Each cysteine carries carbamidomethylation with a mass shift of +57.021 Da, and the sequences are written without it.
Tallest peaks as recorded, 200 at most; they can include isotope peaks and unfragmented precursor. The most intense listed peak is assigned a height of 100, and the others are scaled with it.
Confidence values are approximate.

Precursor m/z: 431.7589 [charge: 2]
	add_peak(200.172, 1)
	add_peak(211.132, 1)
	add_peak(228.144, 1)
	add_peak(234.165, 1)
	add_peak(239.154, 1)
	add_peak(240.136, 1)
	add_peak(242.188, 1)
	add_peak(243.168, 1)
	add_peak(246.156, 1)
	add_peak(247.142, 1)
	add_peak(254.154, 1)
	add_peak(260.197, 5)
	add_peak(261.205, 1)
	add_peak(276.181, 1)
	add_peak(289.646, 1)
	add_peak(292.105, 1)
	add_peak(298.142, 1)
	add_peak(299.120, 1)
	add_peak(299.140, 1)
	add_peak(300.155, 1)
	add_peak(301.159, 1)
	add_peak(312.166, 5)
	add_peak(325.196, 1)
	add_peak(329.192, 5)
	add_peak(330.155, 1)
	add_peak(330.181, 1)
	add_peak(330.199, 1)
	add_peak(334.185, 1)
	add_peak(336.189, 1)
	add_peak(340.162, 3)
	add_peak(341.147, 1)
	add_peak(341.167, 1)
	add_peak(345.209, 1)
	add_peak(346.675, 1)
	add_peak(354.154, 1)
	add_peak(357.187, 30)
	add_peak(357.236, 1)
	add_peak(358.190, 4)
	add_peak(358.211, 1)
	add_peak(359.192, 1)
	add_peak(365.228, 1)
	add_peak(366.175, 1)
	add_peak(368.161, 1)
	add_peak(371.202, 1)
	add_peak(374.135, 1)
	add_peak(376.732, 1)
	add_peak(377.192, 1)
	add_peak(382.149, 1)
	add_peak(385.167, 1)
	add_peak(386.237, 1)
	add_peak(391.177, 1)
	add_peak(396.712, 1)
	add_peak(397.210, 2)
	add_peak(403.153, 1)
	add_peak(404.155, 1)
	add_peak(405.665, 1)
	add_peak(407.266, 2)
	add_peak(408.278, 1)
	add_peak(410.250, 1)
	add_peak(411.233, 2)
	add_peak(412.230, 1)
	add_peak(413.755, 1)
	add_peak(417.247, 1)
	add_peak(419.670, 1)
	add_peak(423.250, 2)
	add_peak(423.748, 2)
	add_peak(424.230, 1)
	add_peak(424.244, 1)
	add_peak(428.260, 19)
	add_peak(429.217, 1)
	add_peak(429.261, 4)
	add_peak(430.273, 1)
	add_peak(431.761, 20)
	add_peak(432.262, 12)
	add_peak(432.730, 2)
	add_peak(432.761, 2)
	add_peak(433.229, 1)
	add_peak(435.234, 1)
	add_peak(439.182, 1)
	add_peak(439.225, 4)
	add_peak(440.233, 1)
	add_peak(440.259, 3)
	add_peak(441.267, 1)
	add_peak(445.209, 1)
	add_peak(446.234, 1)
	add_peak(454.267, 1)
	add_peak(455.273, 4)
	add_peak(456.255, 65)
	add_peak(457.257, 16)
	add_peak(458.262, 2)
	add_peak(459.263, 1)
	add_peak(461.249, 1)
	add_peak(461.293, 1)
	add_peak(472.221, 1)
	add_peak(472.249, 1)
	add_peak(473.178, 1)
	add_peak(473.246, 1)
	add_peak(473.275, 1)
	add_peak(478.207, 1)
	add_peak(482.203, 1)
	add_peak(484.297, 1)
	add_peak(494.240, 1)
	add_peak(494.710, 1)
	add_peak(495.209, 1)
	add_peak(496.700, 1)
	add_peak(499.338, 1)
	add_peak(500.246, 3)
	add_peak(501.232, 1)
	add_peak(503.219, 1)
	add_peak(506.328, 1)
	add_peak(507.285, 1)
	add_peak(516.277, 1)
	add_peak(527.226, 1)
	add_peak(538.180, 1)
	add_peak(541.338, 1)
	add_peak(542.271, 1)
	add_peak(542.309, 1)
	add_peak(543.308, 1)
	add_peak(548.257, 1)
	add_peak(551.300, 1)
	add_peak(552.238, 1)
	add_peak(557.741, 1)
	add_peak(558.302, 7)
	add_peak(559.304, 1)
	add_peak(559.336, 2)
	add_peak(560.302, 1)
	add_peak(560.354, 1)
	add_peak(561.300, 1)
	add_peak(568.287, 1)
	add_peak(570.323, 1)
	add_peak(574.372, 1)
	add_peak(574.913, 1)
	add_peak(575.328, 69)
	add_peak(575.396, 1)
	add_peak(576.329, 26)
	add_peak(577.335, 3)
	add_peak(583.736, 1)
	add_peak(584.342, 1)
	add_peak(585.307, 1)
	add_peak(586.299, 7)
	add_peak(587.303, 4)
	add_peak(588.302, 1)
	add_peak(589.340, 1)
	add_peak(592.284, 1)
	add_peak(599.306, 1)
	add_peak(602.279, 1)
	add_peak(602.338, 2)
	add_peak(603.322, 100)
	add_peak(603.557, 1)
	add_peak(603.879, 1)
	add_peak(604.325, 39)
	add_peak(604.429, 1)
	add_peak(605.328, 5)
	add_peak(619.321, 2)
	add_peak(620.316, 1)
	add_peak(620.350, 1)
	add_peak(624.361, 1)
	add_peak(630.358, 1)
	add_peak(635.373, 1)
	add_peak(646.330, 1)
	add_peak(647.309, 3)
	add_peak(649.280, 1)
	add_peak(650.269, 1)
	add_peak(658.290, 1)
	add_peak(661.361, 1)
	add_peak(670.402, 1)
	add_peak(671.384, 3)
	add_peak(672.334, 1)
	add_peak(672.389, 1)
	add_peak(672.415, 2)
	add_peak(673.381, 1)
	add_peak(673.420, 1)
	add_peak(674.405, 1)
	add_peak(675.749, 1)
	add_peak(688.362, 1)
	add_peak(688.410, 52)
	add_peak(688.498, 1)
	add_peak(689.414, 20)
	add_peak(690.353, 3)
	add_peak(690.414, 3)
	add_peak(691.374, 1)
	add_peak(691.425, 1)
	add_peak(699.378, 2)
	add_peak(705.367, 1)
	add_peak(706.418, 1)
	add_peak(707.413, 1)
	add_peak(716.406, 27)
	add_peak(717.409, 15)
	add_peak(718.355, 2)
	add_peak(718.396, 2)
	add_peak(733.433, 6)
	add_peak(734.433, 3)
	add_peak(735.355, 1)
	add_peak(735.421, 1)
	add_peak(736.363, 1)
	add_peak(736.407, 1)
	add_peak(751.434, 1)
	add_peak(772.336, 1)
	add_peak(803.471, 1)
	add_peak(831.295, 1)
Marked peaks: y2 = 260.197 | y3 = 407.266 | y4 = 506.328 | y5 = 635.373 | y6 = 706.418 | b2 = 228.144 | b3 = 357.187 | b4 = 456.255 | b5 = 603.322 | b6 = 716.406 | y2-18 = 242.188 | y2-17 = 243.168 | b3-17 = 340.162 | b4-17 = 439.225 | b5-18 = 585.307 | b5-17 = 586.299 | b6-17 = 699.378 | a3 = 329.192 | a4 = 428.260 | a5 = 575.328 | a6 = 688.410 | p-17^2 = 423.250 | p^2 = 431.761 | internal-VF = 247.142 | internal-AEV = 300.155 | internal-AEV iso1 = 301.159 | a3 iso1 = 330.199 | b3-17 iso1 = 341.167 | b3 iso1 = 358.190 | b3 iso2 = 359.192 | p-17^2 iso1 = 423.748 | a4 iso1 = 429.261 | p^2 iso1 = 432.262 | p^2 iso2 = 432.761 | b4 iso1 = 457.257 | b4 iso2 = 458.262 | b4 iso3 = 459.263 | a5 iso1 = 576.329 | a5 iso2 = 577.335 | b5-17 iso1 = 587.303 | b5-17 iso2 = 588.302 | b5 iso1 = 604.325 | b5 iso2 = 605.328 | a6 iso1 = 689.414 | a6 iso2 = 690.414 | b6 iso1 = 717.409
Assignment: RAEVFLK [99%]
Molecular formula: C40H67N11O10
Monoisotopic mass: 861.5072 Da
Share of listed intensity explained: 82%
Bond coverage: 6 of 6
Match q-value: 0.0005
Protein: Transcription termination/antitermination protein NusA (nusA, A0A444VV84)
Protein positions: 307-313
Measured neutral mass: 861.503 Da

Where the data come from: The biological source of the sample is Flavobacterium sp. F52. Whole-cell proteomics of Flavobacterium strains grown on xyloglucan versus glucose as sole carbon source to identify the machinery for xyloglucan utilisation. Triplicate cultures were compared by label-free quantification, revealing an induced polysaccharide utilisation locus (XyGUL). Enzymatic digestion was performed using trypsin. The peptides were measured on Orbitrap Fusion.